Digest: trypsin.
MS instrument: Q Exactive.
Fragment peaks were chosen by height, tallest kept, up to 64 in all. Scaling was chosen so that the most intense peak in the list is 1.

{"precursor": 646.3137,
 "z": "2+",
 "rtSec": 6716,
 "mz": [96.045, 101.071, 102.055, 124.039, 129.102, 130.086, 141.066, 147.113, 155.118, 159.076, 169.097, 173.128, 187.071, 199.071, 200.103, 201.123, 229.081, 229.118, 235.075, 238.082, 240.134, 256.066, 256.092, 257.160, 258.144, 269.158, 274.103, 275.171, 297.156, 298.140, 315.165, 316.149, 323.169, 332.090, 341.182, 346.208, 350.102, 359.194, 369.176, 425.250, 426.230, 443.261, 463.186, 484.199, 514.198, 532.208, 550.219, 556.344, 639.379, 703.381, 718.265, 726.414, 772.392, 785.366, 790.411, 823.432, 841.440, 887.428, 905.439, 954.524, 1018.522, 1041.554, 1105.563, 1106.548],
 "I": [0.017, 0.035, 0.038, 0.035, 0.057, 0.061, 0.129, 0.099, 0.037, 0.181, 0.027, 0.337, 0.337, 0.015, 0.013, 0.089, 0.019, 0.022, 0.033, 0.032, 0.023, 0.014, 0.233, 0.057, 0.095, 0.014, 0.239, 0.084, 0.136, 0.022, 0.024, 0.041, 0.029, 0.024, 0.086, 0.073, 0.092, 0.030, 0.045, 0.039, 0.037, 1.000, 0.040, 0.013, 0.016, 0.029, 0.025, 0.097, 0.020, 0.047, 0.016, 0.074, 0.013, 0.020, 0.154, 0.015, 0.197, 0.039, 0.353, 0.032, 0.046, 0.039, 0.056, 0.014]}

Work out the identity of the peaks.
147.113  y1 +K
275.171  y2 +Q
346.208  y3 +A
443.261  y4 +P
556.344  y5 +I
703.381  y6 +M[Oxidation]
790.411  y7 +S
905.439  y8 +D
1018.522  y9 +I
1105.563  y10 +S
187.071  b2 +GE
274.103  b3 +S
129.102  y1-H2O
130.086  y1-NH3
257.160  y2-H2O
258.144  y2-NH3
425.250  y4-H2O
426.230  y4-NH3
639.379  y6-CH4SO
726.414  y7-CH4SO
841.440  y8-CH4SO
887.428  y8-H2O
954.524  y9-CH4SO
1041.554  y10-CH4SO
256.092  b3-H2O
369.176  b4-H2O
484.199  b5-H2O
718.265  b7-H2O
785.366  b8-CH4SO
159.076  a2
169.097  int(PA)
173.128  int(SI-CO)
200.103  int(AQ)
201.123  int(SI)
229.118  int(ID)
235.075  int(SM[Oxidation])
297.156  int(PAQ)
298.140  int(SID-H2O)
316.149  int(SID)
332.090  int(DSM[Oxidation]-H2O)
350.102  int(DSM[Oxidation])
463.186  int(IDSM[Oxidation])
101.071  imm(Q)
102.055  imm(E)

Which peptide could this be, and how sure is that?
* GESIDSM[Oxidation]IPAQK	almost certain, 99%

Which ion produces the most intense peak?
The signal at m/z 443.261 corresponds to y4, namely the last 4 residues (PAQK), charge 1+.

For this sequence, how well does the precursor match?
Calc. m/z 646.3136, error +0.2 ppm.